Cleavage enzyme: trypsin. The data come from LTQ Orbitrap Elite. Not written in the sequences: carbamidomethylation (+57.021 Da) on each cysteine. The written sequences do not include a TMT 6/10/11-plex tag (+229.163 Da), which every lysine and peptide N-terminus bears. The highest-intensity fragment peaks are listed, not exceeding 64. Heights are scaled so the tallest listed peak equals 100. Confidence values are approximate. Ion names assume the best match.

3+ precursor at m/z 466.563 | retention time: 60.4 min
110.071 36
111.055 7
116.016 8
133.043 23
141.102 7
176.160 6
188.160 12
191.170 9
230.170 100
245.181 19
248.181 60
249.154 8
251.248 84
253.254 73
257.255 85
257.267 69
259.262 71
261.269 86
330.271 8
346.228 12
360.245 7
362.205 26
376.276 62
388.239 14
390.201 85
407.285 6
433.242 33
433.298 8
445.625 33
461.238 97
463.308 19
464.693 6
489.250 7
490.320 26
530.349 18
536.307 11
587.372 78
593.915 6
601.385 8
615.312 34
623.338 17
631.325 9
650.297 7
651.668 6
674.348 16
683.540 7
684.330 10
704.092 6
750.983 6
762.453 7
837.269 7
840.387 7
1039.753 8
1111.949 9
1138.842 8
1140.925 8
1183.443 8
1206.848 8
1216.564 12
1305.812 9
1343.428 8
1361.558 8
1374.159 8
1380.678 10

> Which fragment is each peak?
- 376.276: y1
- 536.307: y2
- 623.338: y3
- 840.387: y5
- 390.201: b1
- 461.238: b2
- 615.312: b4
- 362.205: a1
- 433.242: a2
- 133.043: immonium C(cam)
- 230.170: cleaved tag

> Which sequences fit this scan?
CAPGCSCK, 99%

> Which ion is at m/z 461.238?
For m/z 461.238, the assignment is b2: the first 2 residues (CA), charge 1+.